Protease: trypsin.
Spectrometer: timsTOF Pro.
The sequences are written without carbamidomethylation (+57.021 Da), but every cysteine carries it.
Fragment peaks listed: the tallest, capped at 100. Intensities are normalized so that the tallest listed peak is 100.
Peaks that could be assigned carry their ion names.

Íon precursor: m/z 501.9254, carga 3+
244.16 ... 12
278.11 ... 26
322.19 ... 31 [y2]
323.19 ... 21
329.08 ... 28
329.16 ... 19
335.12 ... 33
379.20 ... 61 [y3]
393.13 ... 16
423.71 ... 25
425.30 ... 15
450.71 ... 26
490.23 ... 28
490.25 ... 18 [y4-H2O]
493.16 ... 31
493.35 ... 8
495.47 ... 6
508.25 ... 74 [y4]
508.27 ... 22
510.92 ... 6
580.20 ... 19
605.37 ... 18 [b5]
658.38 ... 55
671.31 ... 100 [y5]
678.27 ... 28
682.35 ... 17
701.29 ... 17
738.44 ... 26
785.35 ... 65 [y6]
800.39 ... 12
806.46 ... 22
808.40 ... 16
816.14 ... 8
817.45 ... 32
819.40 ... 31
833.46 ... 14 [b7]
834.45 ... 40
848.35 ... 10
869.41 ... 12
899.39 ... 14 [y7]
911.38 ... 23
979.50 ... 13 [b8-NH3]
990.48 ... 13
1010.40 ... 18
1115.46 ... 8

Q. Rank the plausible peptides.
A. KIISYNNYEGFR, 99%